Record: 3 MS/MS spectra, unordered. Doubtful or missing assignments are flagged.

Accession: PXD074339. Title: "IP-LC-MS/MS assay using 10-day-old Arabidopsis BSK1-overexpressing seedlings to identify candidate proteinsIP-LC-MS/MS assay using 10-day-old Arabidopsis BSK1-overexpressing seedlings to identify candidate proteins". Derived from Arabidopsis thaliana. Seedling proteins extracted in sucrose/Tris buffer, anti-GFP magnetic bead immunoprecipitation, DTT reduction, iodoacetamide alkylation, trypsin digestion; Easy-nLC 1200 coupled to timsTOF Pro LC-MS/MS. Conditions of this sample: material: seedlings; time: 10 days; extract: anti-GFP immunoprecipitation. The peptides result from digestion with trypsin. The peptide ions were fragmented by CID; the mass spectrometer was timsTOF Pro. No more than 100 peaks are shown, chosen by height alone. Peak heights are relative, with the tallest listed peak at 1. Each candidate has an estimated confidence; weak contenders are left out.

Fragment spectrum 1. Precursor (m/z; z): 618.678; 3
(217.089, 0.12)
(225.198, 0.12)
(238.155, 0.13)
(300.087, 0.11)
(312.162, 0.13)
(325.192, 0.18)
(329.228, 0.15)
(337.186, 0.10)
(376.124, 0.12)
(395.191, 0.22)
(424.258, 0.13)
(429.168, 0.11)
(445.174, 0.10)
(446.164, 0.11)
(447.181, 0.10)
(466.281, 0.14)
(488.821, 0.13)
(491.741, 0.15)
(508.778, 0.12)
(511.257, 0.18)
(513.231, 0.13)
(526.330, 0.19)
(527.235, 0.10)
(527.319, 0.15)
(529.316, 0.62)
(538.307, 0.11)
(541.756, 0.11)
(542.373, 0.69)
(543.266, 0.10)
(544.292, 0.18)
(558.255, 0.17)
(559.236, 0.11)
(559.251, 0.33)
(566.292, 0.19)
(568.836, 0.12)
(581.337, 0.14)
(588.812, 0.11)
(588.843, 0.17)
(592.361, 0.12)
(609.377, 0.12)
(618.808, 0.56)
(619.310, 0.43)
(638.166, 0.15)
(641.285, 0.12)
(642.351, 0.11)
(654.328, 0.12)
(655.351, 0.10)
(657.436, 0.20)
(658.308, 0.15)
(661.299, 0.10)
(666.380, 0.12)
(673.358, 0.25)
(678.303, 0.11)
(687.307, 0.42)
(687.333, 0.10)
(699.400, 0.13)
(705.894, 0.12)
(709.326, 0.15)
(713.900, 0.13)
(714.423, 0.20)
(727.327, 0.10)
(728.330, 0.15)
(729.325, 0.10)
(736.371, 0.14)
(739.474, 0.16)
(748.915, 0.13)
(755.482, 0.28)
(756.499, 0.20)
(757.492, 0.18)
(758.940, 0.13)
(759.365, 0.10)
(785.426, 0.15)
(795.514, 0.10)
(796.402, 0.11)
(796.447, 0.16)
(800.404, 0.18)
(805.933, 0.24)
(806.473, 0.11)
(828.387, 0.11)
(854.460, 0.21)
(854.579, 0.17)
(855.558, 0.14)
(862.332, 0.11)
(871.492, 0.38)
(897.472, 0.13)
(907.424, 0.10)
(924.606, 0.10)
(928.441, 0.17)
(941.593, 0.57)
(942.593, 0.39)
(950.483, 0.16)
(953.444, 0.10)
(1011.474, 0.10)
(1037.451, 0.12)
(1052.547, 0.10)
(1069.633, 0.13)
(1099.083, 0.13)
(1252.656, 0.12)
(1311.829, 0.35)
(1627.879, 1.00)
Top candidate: IINSDEIQSVVNPIK[Carbamidomethyl]K
ID confidence: more likely than not, 80%
Other possibilities: IINSDEIQSVVNPIKK[Carbamidomethyl] [less likely, 10%]
The doubt is over which residue is modified.
Identified fragments, assuming the first:
424.258,VNPI internal
526.330,y9-H2O 2+
542.373,y4
713.900,y12 2+
748.915,y13-NH3 2+
755.482,y6
805.933,y14-NH3 2+
854.460,b15 2+
941.593,y8
942.593,y8 13C
1069.633,y9
1627.879,y14

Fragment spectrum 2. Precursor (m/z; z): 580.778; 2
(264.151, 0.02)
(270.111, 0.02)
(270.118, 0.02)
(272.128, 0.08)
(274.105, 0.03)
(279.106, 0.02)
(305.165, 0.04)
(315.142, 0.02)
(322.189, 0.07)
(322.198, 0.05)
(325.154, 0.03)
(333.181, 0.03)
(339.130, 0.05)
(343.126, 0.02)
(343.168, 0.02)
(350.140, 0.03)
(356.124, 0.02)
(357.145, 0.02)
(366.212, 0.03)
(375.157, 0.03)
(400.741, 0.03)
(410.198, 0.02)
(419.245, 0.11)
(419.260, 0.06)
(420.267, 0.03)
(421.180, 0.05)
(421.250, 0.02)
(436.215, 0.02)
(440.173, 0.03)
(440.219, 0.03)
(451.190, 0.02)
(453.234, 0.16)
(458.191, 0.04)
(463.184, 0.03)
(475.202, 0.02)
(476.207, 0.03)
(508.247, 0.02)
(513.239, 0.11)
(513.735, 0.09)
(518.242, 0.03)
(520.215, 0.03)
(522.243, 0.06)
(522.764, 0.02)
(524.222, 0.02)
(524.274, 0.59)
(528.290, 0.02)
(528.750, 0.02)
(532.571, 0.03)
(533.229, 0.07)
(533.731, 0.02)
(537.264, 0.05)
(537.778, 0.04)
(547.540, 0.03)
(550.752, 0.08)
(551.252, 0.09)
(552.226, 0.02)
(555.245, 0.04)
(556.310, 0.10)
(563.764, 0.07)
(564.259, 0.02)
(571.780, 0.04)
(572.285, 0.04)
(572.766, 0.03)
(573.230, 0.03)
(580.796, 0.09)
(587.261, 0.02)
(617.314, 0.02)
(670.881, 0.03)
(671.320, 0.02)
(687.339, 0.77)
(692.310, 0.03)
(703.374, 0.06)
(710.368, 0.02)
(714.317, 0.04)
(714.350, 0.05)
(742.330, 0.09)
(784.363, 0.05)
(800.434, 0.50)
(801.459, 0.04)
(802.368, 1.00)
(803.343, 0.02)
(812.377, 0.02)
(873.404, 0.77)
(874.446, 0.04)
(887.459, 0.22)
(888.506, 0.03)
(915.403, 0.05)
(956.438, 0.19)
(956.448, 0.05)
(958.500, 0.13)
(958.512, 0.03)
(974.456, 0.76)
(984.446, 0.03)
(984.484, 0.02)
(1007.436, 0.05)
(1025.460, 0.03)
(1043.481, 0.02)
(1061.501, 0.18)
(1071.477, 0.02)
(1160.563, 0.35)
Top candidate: SN[Deamidated]ASPFHPFR
ID confidence: almost certain, 99%
Other possibilities: none in contention
Identified fragments:
274.105,b3
305.165,y2-NH3
322.189,y2
343.126,b4-H2O
419.245,y3
440.173,b5-H2O
458.191,b5
528.750,y9-NH3 2+
537.264,y9 2+
556.310,y4
571.780,p-H2O 2+
572.285,p-H2O 2+ 13C
587.261,b6-H2O
703.374,y5
742.330,b7
800.434,y6
887.459,y7
958.500,y8
1160.563,p

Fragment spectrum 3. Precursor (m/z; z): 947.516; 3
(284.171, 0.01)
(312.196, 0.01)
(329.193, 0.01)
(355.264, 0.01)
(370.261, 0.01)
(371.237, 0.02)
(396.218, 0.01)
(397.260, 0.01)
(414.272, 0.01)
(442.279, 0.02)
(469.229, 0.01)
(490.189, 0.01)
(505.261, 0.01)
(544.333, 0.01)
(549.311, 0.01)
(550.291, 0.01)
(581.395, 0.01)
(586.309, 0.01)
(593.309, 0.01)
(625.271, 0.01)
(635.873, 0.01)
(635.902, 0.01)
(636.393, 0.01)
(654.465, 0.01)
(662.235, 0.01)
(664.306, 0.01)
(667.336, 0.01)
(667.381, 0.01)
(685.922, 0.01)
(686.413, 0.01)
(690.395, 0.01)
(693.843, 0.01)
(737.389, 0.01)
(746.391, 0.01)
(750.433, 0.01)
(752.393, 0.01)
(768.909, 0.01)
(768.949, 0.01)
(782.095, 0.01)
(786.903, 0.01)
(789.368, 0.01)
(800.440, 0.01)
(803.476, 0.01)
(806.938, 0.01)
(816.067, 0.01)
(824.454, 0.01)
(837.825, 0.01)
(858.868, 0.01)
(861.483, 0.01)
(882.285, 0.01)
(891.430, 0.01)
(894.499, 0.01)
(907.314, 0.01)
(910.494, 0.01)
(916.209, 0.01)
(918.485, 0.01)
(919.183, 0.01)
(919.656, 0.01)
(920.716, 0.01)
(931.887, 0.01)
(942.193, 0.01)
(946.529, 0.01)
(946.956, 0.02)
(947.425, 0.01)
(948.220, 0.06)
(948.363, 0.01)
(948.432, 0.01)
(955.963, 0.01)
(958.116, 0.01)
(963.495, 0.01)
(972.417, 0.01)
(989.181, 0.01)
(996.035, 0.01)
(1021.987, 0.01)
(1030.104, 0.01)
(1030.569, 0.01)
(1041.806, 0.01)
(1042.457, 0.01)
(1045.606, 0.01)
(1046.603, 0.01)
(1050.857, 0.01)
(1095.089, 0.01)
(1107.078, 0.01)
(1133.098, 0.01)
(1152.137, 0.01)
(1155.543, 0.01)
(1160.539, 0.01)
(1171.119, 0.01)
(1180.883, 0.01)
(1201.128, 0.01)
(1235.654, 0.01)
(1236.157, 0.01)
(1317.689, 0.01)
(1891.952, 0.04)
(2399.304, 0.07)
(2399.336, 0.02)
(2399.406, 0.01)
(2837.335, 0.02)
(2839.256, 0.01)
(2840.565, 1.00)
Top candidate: SGLLAPIEAEPELEVPKELISQSQLK plus a sodium ion in place of a proton (+21.982 Da), site not determined
ID confidence: about even, 40%
Other possibilities: none in contention
Identified fragments:
586.309,y5-NH3
635.873,y11 2+
803.476,y7
910.494,y16-H2O 2+
1045.606,y9
1046.603,y9 13C
1095.089,y19 2+
1235.654,y22 2+
1236.157,y22 2+ 13C
2399.304,y21